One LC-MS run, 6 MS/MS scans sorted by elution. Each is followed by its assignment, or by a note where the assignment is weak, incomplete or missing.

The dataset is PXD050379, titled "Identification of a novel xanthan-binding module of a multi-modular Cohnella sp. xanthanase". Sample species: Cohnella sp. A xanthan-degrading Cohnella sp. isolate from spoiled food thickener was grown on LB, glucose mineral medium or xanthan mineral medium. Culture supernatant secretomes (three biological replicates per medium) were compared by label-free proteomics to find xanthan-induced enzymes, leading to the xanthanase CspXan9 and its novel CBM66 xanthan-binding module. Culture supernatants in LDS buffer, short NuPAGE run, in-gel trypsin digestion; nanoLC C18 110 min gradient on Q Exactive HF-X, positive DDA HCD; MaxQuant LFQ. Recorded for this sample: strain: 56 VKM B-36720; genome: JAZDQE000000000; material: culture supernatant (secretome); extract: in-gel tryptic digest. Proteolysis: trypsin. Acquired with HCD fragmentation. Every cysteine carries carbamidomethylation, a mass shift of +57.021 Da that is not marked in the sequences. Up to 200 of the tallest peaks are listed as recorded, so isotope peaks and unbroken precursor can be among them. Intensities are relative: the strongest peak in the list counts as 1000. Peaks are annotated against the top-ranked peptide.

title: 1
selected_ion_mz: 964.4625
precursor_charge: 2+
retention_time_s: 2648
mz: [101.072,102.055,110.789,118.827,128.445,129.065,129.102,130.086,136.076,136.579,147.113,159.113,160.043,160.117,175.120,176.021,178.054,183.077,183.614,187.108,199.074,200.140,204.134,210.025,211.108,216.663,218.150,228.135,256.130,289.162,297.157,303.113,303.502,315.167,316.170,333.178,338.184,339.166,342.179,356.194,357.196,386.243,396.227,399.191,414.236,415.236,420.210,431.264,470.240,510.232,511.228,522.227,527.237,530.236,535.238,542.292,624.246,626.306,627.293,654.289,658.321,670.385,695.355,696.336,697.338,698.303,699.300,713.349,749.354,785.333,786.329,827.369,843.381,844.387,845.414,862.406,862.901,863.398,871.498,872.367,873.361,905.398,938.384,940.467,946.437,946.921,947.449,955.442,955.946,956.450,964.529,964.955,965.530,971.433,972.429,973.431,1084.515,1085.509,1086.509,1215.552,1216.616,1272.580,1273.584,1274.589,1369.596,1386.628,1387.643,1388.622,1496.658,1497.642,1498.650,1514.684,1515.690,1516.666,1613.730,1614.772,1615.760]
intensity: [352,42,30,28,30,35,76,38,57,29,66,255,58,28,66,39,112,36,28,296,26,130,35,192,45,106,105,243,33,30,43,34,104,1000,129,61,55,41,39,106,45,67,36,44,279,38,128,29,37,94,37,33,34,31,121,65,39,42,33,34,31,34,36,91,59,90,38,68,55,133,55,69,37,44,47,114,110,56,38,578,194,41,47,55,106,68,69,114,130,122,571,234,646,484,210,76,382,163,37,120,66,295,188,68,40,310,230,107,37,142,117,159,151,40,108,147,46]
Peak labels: nothing assigned
Interpretation: no peptide assigned

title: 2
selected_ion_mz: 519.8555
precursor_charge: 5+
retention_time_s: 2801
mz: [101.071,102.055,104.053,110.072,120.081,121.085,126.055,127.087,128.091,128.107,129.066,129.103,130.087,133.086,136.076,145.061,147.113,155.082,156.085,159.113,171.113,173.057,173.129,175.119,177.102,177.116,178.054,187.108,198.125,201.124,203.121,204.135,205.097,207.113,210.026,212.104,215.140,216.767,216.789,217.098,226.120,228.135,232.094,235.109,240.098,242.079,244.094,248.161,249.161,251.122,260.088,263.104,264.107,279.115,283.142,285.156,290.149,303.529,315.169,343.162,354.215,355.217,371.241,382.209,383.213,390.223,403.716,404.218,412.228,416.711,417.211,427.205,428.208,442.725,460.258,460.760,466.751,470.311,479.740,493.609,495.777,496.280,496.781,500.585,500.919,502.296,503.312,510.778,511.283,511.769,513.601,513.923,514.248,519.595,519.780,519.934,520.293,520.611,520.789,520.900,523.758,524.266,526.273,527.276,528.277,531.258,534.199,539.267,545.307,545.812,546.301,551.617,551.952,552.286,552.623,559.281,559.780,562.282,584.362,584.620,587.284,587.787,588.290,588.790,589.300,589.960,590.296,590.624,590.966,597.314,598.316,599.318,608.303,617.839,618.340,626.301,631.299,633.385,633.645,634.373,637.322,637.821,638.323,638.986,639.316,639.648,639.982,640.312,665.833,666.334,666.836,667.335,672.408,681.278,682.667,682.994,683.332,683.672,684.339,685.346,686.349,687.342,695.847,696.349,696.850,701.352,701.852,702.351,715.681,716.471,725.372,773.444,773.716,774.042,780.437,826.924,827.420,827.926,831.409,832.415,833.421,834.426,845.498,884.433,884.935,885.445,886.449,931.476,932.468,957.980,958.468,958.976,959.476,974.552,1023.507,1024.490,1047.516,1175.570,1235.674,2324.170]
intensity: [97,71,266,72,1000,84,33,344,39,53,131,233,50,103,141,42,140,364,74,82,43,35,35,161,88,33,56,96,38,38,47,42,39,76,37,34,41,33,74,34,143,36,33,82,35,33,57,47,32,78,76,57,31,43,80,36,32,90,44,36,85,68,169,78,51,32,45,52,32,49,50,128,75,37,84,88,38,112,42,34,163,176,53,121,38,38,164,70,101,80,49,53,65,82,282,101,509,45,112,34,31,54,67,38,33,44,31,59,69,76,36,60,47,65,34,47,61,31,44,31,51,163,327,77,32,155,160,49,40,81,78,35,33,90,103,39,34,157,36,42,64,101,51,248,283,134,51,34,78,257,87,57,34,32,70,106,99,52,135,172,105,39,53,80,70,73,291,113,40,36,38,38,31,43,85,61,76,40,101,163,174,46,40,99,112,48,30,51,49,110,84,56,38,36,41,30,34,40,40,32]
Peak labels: 147.113: y1 +K, 248.161: y2 +T, 716.471: y6, 845.498: y7 +E, 974.552: y8 +E, 617.839: y10++ +PY, 412.228: y10+++, 826.924: y14++, 551.617: y14+++, 884.433: y15++ +D, 589.960: y15+++, 957.980: y16++ +F, 638.986: y16+++, 1023.507: y17++ +M, 682.667: y17+++, 715.681: y18+++ +V, 773.716: y20+++ +SS, 129.066: b2 +AG, 129.103: y1-H2O, 130.087: y1-NH3, 531.258: b6-H2O, 101.071: a2, 242.079: int. DGS-H2O, 260.088: int. DGS, 102.055: imm(E), 104.053: imm(M), 110.072: imm(H), 120.081: imm(F), 136.076: imm(Y), 121.085: imm(F) iso1, 551.952: y14+++ iso1, 552.286: y14+++ iso2, 552.623: y14+++ iso3, 590.296: y15+++ iso1, 618.340: y10++ iso1, 639.316: y16+++ iso1, 639.648: y16+++ iso2, 639.982: y16+++ iso3, 827.420: y14++ iso1, 827.926: y14++ iso2, 884.935: y15++ iso1
Interpretation: AGFSSVMFDGSHHPYEENIKLTK selected as M+1 [good]
PTMs: none
Formula: C116H172N30O36S
Calculated monoisotopic mass: 2593.2271 Da
Matched intensity: 28%
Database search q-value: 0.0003

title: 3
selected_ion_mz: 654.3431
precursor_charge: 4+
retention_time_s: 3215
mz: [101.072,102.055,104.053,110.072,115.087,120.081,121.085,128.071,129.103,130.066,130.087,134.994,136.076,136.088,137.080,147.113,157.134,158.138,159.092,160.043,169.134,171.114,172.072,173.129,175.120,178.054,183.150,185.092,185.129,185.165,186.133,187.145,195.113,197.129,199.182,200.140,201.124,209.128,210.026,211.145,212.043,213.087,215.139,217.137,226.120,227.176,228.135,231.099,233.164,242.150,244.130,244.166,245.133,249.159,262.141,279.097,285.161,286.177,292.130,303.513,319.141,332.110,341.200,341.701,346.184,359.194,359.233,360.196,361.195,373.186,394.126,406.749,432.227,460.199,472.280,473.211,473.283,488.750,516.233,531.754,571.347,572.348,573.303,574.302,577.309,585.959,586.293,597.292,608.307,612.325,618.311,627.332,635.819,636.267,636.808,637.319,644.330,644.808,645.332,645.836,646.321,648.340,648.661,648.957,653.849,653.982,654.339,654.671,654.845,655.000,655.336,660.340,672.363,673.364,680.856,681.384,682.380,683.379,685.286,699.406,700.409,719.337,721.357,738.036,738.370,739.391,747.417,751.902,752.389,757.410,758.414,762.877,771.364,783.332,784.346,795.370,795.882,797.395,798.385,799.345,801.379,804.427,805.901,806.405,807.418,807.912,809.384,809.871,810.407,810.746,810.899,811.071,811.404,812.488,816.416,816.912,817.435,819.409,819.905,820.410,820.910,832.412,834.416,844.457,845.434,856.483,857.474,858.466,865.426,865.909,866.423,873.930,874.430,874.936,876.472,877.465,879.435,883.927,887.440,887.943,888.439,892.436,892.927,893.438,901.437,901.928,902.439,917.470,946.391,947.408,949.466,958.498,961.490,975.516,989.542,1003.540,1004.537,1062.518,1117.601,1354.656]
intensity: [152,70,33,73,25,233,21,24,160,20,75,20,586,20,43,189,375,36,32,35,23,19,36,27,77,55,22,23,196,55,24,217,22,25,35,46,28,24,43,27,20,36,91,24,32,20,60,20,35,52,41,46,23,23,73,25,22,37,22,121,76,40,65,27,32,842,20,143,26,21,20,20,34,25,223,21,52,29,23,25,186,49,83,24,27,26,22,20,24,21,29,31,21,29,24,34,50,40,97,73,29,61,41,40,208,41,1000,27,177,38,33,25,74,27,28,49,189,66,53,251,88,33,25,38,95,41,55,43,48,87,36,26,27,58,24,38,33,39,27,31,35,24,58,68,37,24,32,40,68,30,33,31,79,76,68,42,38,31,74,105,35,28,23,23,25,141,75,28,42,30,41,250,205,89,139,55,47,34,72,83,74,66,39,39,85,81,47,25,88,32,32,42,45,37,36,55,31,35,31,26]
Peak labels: 147.113: y1 +K, 262.141: y2 +D, 359.194: y3 +P, 472.280: y4 +I, 571.347: y5 +V, 699.406: y6 +Q, 812.488: y7 +I, 406.749: y7++, 627.332: y10++ +DYY, 805.901: y13++ +NKD, 879.435: y14++ +F, 810.407: y20+++, 185.129: b2 +AL, 286.177: b3 +T, 516.233: b5 +DD, 644.330: b6 +K, 757.410: b7 +L, 856.483: b8 +V, 1003.540: b9 +F, 1117.601: b10 +N, 680.856: b12++ +KD, 738.370: b13++ +D, 819.905: b14++ +Y, 901.437: b15++ +Y, 752.389: b19+++, 129.103: y1-H2O, 130.087: y1-NH3, 244.130: y2-H2O, 681.384: y6-H2O, 682.380: y6-NH3, 341.200: y6-H2O++, 618.311: y10-H2O++, 797.395: y13-NH3++, 739.391: b7-H2O, 810.899: b14-H2O++, 811.404: b14-NH3++, 892.436: b15-H2O++, 949.466: b16-NH3++, 157.134: a2, 183.150: int. IP-CO, 185.092: int. PD-CO, 187.145: int. LT-CO, 197.129: int. LT-H2O, 200.140: int. QV-CO, 211.145: int. IP, 213.087: int. PD, 215.139: int. LT, 228.135: int. QV, 242.150: int. IQ, 279.097: int. DY, 332.110: int. TDD, 394.126: int. DDY, 101.072: imm(Q), 120.081: imm(F), 136.076: imm(Y), 121.085: imm(F) iso1, 137.080: imm(Y) iso1, 158.138: a2 iso1, 186.133: b2 iso1, 341.701: y6-H2O++ iso1, 360.196: y3 iso1, 473.283: y4 iso1, 572.348: y5 iso1, 645.332: b6 iso1, 683.379: y6-NH3 iso1, 700.409: y6 iso1, 758.414: b7 iso1, 806.405: y13++ iso1, 810.746: y20+++ iso1, 820.410: b14++ iso1, 820.910: b14++ iso2, 1004.537: b9 iso1
Interpretation: ALTDDKLVFNKDDYYIQVIPDK selected as M+1 [firm]
PTMs: none
Formula: C120H185N27O38
Calculated monoisotopic mass: 2612.3374 Da
Matched intensity: 51%
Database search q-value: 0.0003

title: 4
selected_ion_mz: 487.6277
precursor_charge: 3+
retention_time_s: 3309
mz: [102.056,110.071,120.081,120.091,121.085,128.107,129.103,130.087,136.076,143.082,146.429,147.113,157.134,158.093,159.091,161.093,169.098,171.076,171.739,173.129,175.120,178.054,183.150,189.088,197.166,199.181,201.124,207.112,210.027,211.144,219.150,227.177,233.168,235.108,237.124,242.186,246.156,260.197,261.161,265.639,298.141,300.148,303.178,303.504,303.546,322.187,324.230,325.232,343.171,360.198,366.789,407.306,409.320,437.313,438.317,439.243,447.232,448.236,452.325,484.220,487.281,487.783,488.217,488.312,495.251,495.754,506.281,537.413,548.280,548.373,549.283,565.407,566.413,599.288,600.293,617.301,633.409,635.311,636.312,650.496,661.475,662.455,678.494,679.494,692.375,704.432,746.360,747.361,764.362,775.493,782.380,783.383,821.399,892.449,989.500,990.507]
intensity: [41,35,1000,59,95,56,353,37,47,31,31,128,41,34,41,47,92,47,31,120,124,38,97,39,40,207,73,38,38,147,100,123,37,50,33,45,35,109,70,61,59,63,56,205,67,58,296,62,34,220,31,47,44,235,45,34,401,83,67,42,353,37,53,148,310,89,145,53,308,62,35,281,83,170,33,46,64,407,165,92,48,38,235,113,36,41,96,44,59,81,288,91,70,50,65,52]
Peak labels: 175.120: y1 +R, 246.156: y2 +A, 303.178: y3 +G, 360.198: y4 +G, 447.232: y5 +S, 548.280: y6 +T, 635.311: y7 +S, 782.380: y8 +F, 242.186: b2 +KL, 452.325: b4 +PL, 565.407: b5 +L, 678.494: b6 +L, 158.093: y1-NH3, 343.171: y4-NH3, 265.639: y6-H2O++, 617.301: y7-H2O, 764.362: y8-H2O, 537.413: a5, 650.496: a6, 161.093: int. ST-CO, 171.076: int. ST-H2O, 183.150: int. LP-CO, 189.088: int. ST, 199.181: int. LL-CO, 207.112: int. FS-CO, 211.144: int. LP, 227.177: int. LL, 235.108: int. FS, 261.161: int. LF, 324.230: int. LPL, 437.313: int. LPLL, 120.081: imm(F), 121.085: imm(F) iso1, 325.232: int. LPL iso1, 438.317: int. LPLL iso1, 448.236: y5 iso1, 549.283: y6 iso1, 566.413: b5 iso1, 636.312: y7 iso1, 679.494: b6 iso1, 783.383: y8 iso1
Interpretation: KLPLLLFSTSGGAR selected as M+1 [firm]
PTMs: none
Formula: C67H114N18O18
Calculated monoisotopic mass: 1458.8558 Da
Matched intensity: 58%
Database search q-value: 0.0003

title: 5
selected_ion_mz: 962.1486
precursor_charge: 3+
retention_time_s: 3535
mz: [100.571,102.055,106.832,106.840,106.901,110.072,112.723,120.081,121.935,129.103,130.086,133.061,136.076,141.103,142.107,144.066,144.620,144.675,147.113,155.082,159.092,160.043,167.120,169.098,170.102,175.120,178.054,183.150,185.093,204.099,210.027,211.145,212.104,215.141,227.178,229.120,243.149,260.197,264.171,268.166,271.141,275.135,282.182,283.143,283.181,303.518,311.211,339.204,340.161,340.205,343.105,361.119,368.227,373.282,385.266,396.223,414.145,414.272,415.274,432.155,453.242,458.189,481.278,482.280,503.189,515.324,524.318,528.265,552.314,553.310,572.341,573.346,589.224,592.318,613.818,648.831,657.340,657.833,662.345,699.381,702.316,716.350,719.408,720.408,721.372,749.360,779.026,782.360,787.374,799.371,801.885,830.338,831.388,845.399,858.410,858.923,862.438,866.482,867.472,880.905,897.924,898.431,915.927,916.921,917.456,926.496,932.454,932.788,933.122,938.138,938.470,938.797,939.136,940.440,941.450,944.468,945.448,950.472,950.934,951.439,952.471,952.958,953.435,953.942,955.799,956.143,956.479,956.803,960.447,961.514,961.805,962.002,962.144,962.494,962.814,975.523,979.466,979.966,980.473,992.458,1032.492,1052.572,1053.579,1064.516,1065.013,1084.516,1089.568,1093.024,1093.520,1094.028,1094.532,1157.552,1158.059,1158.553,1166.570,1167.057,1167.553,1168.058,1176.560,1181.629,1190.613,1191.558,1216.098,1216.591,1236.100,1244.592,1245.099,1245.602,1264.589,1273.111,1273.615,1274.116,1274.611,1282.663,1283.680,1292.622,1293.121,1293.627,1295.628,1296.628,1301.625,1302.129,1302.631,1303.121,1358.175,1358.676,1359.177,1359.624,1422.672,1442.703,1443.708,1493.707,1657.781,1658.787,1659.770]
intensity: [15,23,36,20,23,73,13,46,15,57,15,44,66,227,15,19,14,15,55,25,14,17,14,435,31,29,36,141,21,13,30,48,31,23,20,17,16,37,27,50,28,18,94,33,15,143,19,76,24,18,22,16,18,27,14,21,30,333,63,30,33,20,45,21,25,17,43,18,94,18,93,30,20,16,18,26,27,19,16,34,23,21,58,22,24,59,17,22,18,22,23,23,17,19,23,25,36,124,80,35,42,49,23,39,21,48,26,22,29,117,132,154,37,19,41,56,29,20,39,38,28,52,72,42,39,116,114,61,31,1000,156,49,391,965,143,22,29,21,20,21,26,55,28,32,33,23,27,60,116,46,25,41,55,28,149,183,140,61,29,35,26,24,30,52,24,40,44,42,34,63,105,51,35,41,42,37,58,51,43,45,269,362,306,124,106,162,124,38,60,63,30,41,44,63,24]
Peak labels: 147.113: y1 +K, 260.197: y2 +L, 414.272: y4 +PG, 515.324: y5 +T, 572.341: y6 +G, 719.408: y7 +F, 866.482: y8 +F, 1052.572: y10 +SV, 1181.629: y11 +E, 1282.663: y12 +T, 1442.703: y13 +C, 1657.781: y15 +SQ, 897.924: y16++ +H, 979.466: y17++ +Y, 1064.516: y19++ +GL, 1093.024: y20++ +G, 1166.570: y21++ +F, 1216.098: y22++ +V, 1244.592: y23++ +G, 1273.111: y24++ +G, 1301.625: y25++ +G, 1358.175: y26++ +I, 938.138: y27+++ +P, 169.098: b2 +AP, 282.182: b3 +I, 339.204: b4 +G, 396.223: b5 +G, 453.242: b6 +G, 552.314: b7 +V, 699.381: b8 +F, 926.496: b11 +GGL, 1089.568: b12 +Y, 613.818: b13++ +H, 657.340: b14++ +S, 721.372: b15++ +Q, 129.103: y1-H2O, 130.086: y1-NH3, 1084.516: y20-NH3++, 1157.552: y21-H2O++, 1236.100: y23-NH3++, 1264.589: y24-NH3++, 1292.622: y25-H2O++, 264.171: b3-H2O, 1295.628: b14-H2O, 950.934: b19-H2O++, 1176.560: b23-NH3++, 141.103: a2, 311.211: a4, 368.227: a5, 524.318: a7, 955.799: prec-H2O+++, 956.143: prec-NH3+++, 961.805: prec+++, 155.082: int. PG, 183.150: int. PI-CO, 211.145: int. PI, 268.166: int. PIG, 271.141: int. GGGV, 481.278: int. PIGGGV, 102.055: imm(E), 110.072: imm(H), 120.081: imm(F), 136.076: imm(Y), 142.107: a2 iso1, 170.102: b2 iso1, 340.205: b4 iso1, 415.274: y4 iso1, 482.280: int. PIGGGV iso1, 573.346: y6 iso1, 720.408: y7 iso1, 898.431: y16++ iso1, 938.470: y27+++ iso1, 938.797: y27+++ iso2, 939.136: y27+++ iso3, 951.439: b19-H2O++ iso1, 956.479: prec-NH3+++ iso1, 962.144: prec+++ iso1, 979.966: y17++ iso1, 980.473: y17++ iso2, 1053.579: y10 iso1, 1065.013: y19++ iso1, 1093.520: y20++ iso1, 1094.028: y20++ iso2, 1094.532: y20++ iso3, 1158.059: y21-H2O++ iso1, 1158.553: y21-H2O++ iso2, 1216.591: y22++ iso1, 1245.099: y23++ iso1, 1245.602: y23++ iso2, 1273.615: y24++ iso1, 1274.116: y24++ iso2, 1274.611: y24++ iso3, 1293.121: y25-H2O++ iso1, 1293.627: y25-H2O++ iso2, 1296.628: b14-H2O iso1, 1302.129: y25++ iso1, 1302.631: y25++ iso2, 1358.676: y26++ iso1, 1359.177: y26++ iso2, 1443.708: y13 iso1, 1658.787: y15 iso1
Interpretation: APIGGGVFGGLYHSQCTESVFFGTPGLK selected as M+1 [firm]
PTMs: only the fixed ones
Formula: C132H195N33O38S
Calculated monoisotopic mass: 2882.4062 Da
Matched intensity: 59%
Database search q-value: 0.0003

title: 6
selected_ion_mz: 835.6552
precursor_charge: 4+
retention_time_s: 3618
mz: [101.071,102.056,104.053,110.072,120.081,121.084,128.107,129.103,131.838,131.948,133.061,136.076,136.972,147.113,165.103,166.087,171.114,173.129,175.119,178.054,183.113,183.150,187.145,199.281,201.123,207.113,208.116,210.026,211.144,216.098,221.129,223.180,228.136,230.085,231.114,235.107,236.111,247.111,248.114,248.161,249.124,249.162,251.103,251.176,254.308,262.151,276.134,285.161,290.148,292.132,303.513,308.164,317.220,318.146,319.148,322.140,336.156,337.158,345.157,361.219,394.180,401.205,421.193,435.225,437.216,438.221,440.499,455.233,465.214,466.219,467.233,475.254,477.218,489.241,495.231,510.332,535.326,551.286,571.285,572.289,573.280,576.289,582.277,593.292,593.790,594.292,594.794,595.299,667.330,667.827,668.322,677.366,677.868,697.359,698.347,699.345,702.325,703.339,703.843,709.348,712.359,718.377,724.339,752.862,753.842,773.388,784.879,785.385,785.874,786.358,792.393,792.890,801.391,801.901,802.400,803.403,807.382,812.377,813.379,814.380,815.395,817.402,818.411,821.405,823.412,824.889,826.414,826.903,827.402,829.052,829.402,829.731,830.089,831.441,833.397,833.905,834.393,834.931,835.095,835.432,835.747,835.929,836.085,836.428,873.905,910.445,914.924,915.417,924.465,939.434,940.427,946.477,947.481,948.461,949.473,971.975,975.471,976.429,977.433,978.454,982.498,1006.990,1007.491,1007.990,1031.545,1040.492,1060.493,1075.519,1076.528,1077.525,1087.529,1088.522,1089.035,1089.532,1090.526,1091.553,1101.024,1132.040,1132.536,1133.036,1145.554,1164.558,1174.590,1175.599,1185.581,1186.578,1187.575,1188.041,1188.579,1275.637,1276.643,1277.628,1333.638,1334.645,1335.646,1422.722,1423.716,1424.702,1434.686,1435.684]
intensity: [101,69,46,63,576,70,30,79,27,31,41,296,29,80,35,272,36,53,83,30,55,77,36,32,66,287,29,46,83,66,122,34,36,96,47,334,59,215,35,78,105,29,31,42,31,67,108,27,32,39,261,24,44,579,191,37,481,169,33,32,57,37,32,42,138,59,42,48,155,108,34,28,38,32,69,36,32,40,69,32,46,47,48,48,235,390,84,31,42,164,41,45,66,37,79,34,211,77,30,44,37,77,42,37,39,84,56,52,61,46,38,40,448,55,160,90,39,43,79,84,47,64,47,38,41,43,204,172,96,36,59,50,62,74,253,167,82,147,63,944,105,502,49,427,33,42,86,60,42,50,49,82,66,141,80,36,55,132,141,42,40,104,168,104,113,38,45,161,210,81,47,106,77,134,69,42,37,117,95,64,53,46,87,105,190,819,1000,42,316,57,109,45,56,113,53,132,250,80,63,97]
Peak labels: 147.113: y1 +K, 317.220: y3 +GL, 535.326: y5 +AF, 924.465: y8 +QNM[+15.9949], 1087.529: y9 +Y, 1186.578: y10 +V, 784.879: y13++ +HMN, 833.397: y14++ +P, 914.924: y15++ +Y, 1006.990: y17++ +AL, 1088.522: y18++ +Y, 1132.040: y19++ +S, 571.285: b5, 702.325: b6 +M, 801.391: b7 +V, 401.205: b7++, 948.461: b8 +F, 1076.528: b9 +Q, 582.277: b10++ +S, 129.103: y1-H2O, 824.889: y14-NH3++, 1145.554: b10-H2O, 573.280: b10-H2O++, 276.134: int. AFG, 322.140: int. SYA, 345.157: int. MNV, 435.225: int. SYAL, 101.071: imm(Q), 104.053: imm(M), 110.072: imm(H), 120.081: imm(F), 136.076: imm(Y), 121.084: imm(F) iso1, 572.289: b5 iso1, 785.385: y13++ iso1, 802.400: b7 iso1, 803.403: b7 iso2, 833.905: y14++ iso1, 949.473: b8 iso1, 1007.491: y17++ iso1, 1007.990: y17++ iso2, 1077.525: b9 iso1, 1132.536: y19++ iso1, 1133.036: y19++ iso2, 1187.575: y10 iso1, 1188.579: y10 iso2
Interpretation: DRDIAMVFQSYALYPHMNVYQNM[+15.9949]AFGLK selected as M+1 [good]
PTMs: oxidation on M23
Formula: C151H224N38O42S3
Calculated monoisotopic mass: 3337.5722 Da
Matched intensity: 33%
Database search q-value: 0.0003